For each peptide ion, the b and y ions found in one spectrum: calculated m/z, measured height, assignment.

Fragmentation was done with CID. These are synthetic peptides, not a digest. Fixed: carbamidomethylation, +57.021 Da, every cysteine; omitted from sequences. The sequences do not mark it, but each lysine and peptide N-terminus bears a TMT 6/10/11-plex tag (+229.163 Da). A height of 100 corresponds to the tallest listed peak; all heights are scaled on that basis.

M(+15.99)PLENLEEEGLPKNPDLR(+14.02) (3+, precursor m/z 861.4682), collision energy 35
302.219 30 y2+
377.206 3 b1+
474.258 2 b2+
514.298 1 y4+
541.830 6 y7++
587.342 1 b3+
598.372 1 y8++
626.882 8 y9++
628.341 2 y5+
691.404 5 y10++
716.385 3 b4+
755.925 4 y11++
820.446 7 y12++
830.428 5 b5+
934.010 4 y14++
943.512 5 b6+
978.032 1 b13++
1035.053 3 b14++
1055.073 3 y16++
1072.555 4 b7+
1082.652 12 y7+
1083.579 5 b15++
1103.599 21 y17++
1141.093 100 b16++
1197.635 3 b17++
1201.597 1 b8+
1252.757 1 y9+
1330.640 3 b9+
1387.661 2 b10+
1500.745 4 b11+

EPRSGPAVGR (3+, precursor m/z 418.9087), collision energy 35
175.119 2 y1+
250.153 2 y5++
306.687 3 b3++
331.209 6 y3+
350.203 1 b4++
359.213 37 b1+
378.714 1 b5++
402.246 3 y4+
448.757 100 y9++
462.759 2 b7++
499.299 4 y5+
512.293 4 b8++
540.804 5 b9++
556.320 2 y6+
643.352 3 y7+

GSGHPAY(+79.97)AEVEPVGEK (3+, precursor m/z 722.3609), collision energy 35
368.701 2 b6++
376.276 7 y1+
379.734 10 y5++
444.255 1 y6++
490.215 12 b7++
505.318 4 y2+
525.734 9 b8++
562.340 18 y3+
568.304 12 b4+
590.255 31 b9++
639.789 29 b10++
661.408 5 y4+
665.357 2 b5+
704.311 100 b11++
736.394 2 b6+
752.837 7 b12++
758.461 64 y5+
799.389 7 y12++
802.371 9 b13++
830.882 2 b14++
887.504 17 y6+
895.403 5 b15++
896.429 1 y14++
979.424 1 b7+
986.572 7 y7+
1050.461 1 b8+
1115.615 2 y8+
1179.503 2 b9+
1186.652 2 y9+
1278.572 3 b10+
1407.614 6 b11+

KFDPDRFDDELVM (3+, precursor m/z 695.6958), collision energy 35
249.127 2 y2+
294.218 2 b1++
367.752 2 b2++
425.265 100 b3++
531.305 13 b5++
570.255 7 y9++
587.428 2 b1+
606.280 3 y5+
609.356 3 b6++
676.295 10 y11++
682.890 3 b7++
740.403 8 b8++
749.830 2 y12++
797.917 18 b9++
849.523 13 b3+
862.438 26 b10++
918.980 92 b11++
968.514 39 b12++
1024.477 5 y8+
1061.603 2 b5+
1236.557 31 y10+

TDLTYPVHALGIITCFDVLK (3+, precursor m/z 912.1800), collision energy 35
376.276 25 y1+
425.765 4 y5++
446.245 7 b2+
489.360 18 y2+
556.305 11 y7++
578.814 29 b8++
588.428 29 y3+
614.332 36 b9++
660.377 11 b4+
669.389 11 y9++
670.874 32 b10++
699.385 100 b11++
703.455 18 y4+
754.441 11 y11++
755.927 96 b12++
812.469 79 b13++
823.440 32 b5+
850.524 75 y5+
858.489 14 y13++
862.993 32 b14++
920.493 4 b6+
943.008 14 b15++
956.550 14 y15++
1010.554 43 y6+
1016.542 14 b16++
1019.561 25 b7+
1038.082 11 y16++
1074.056 50 b17++
1088.605 11 y17++
1111.602 68 y7+
1123.590 50 b18++
1156.620 7 b8+
1180.132 57 b19++
1224.686 43 y8+
1227.657 7 b9+
1337.770 7 y9+
1340.741 4 b10+
1394.792 18 y10+
1507.876 7 y11+

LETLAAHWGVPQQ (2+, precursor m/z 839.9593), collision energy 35
343.254 2 b1+
372.188 39 y3+
471.256 3 y4+
472.297 5 b2+
483.285 7 b7++
528.278 1 y5+
573.345 3 b3+
576.324 9 b8++
604.835 24 b9++
654.369 23 b10++
668.836 2 y12++
686.429 6 b4+
702.896 5 b11++
714.357 9 y6+
757.466 15 b5+
766.925 68 b12++
828.503 10 b6+
851.416 3 y7+
922.453 3 y8+
965.562 19 b7+
993.490 2 y9+
1106.574 2 y10+
1151.641 19 b8+
1207.622 3 y11+
1208.662 9 b9+
1307.731 100 b10+
1336.664 1 y12+
1532.842 1 b12+

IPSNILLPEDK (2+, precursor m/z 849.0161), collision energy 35
343.254 36 b1+
376.276 28 y1+
491.303 7 y2+
527.339 1 b3+
620.345 1 y3+
641.382 7 b4+
677.893 3 y10++
717.398 95 y4+
754.466 16 b5+
830.482 22 y5+
867.550 20 b6+
943.566 22 y6+
980.634 53 b7+
1056.650 4 y7+
1170.693 2 y8+
1206.729 6 b9+
1321.756 32 b10+
1354.778 100 y10+

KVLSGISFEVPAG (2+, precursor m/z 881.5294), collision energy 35
528.863 1 b6++
572.379 2 b7++
645.913 2 b8++
710.434 55 b9++
759.968 100 b10++
808.495 3 b11++
844.013 7 b12++
1056.718 2 b6+
1419.861 2 b9+
1518.930 11 b10+